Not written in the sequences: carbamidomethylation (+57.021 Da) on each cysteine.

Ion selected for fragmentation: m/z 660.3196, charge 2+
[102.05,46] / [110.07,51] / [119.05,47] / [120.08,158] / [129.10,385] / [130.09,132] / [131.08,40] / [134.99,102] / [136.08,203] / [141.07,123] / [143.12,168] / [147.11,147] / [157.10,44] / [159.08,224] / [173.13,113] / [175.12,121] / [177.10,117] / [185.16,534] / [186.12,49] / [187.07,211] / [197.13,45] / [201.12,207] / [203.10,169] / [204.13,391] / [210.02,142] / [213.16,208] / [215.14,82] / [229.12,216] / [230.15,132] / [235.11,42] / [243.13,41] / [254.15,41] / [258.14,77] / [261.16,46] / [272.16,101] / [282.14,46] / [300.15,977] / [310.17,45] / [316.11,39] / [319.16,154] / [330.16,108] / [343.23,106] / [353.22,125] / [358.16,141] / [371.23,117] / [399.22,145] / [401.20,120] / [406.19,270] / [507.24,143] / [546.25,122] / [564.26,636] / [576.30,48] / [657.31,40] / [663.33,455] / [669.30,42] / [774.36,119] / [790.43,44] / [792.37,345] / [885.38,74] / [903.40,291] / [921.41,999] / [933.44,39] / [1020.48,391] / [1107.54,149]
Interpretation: ADLVEEVGTSDGK
Certainty: very strong
Molecular formula: C54H90N14O24
Monoisotopic mass: 1318.6252 Da
Bond coverage: 11 of 12
From protein: T-complex protein 1 subunit delta (cct4, Q54CL2)
Protein positions: 354-366
Organism: Dictyostelium discoideum
Observed mass: 1318.625 Da
Stretches of unproven order: A1-D2
Assigned peaks: 102.05 [Imm-E]; 129.10 [y(1)-H2O]; 130.09 [y(1)-NH3]; 147.11 [y(1)]; 157.10 [VG internal]; 159.08 [a(2)]; 185.16 [LV-CO internal]; 186.12 [y(2)-H2O]; 187.07 [b(2)]; 201.12 [DL-CO internal]; 204.13 [y(2)]; 213.16 [LV internal]; 229.12 [DL internal]; 258.14 [VGT internal]; 272.16 [a(3)]; 282.14 [b(3)-H2O]; 300.15 [b(3)]; 319.16 [y(3)]; 358.16 [VEE internal]; 371.23 [a(4)]; 399.22 [b(4)]; 406.19 [y(4)]; 507.24 [y(5)]; 546.25 [y(6)-H2O]; 564.26 [y(6)]; 657.31 [b(6)]; 663.33 [y(7)]; 774.36 [y(8)-H2O]; 792.37 [y(8)]; 903.40 [y(9)-H2O]; 921.41 [y(9)]; 1020.48 [y(10)]

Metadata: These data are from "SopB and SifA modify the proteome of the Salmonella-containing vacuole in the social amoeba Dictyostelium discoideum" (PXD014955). Species in the dataset: Dictyostelium discoideum and Salmonella enterica subsp. enterica serovar Typhimurium str. 14028S. Sample details: fraction: gel slice 5. Proteolysis: trypsin. Acquisition details: instrument Q Exactive, fragmentation HCD.